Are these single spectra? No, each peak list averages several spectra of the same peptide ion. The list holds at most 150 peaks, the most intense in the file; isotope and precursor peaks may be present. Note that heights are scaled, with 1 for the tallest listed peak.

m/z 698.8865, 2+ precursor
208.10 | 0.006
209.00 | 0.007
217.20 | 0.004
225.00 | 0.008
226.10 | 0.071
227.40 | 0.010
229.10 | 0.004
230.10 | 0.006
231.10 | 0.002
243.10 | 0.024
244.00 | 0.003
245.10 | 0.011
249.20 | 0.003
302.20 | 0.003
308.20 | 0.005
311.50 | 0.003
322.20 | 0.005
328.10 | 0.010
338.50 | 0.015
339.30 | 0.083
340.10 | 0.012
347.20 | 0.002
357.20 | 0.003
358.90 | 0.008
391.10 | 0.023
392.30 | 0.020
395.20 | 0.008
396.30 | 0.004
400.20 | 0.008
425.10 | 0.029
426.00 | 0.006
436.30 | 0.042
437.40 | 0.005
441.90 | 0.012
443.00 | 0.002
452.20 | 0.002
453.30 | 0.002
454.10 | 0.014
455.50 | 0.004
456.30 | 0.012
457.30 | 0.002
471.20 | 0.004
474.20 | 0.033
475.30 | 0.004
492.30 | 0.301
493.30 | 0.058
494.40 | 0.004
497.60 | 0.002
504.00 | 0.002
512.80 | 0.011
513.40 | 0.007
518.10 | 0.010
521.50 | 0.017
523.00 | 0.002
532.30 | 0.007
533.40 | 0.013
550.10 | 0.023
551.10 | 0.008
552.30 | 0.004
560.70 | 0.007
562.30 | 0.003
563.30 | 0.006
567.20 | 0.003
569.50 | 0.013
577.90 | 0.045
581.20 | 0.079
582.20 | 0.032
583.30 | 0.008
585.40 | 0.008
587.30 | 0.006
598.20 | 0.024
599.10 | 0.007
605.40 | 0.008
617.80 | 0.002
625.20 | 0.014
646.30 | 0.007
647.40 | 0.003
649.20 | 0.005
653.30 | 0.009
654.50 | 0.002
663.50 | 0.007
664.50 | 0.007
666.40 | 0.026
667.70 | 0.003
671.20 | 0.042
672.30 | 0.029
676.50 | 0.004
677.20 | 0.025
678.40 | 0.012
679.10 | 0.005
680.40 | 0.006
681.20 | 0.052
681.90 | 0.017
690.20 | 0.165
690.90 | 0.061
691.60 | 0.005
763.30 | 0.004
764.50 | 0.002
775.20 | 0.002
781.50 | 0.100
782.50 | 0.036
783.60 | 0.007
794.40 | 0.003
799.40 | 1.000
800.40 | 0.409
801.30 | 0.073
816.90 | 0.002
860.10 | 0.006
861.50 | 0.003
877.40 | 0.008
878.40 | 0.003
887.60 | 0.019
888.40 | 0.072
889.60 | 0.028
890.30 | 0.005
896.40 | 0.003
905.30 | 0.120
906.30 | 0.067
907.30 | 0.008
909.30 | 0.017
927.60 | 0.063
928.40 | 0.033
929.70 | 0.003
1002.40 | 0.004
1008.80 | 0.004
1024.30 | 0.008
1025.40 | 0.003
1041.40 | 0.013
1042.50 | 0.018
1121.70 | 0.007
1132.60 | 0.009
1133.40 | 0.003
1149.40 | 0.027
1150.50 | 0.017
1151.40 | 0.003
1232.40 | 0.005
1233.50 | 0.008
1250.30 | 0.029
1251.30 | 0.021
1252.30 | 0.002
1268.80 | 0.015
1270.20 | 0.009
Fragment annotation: 492.30 = y4 | 799.40 = y7 +PPL | 927.60 = y8 +K | 577.90 = y10++ +LN | 243.10 = b2 +Q[Gln->pyro-Glu]M | 598.20 = b5 +LNK | 905.30 = b8 +PPL | 1149.40 = b10 +PF | 474.20 = y4-H2O | 781.50 = y7-H2O | 226.10 = b2-NH3 | 581.20 = b5-NH3 | 677.20 = b6-H2O | 888.40 = b8-NH3 | 339.30 = b3-NH3 or b6-H2O++ | 475.30 = y4-H2O M+1 | 493.30 = y4 M+1 | 582.20 = b5-NH3 M+1 | 599.10 = b5 M+1 | 800.40 = y7 M+1 | 889.60 = b8-NH3 M+1 | 906.30 = b8 M+1 | 928.40 = y8 M+1 | 1150.50 = b10 M+1
Peptide candidates:
1) Q[Gln->pyro-Glu]MLNKPPLPFTK	near certain
PTMs: cyclisation to pyroglutamate on Q1 | Formula: C66H105N15O16S | Theoretical neutral mass: 1395.7584 Da | Matched intensity: 67% | Cleavages seen: 5 of 11 | Protein: sn-glycerol-3-phosphate-binding periplasmic protein UgpB (ugpB, P0AG80) | Organism: Escherichia coli

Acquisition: Species: Escherichia coli. Fragmentation used: CID. MS2 resolution: low (0.5 m/z tolerance).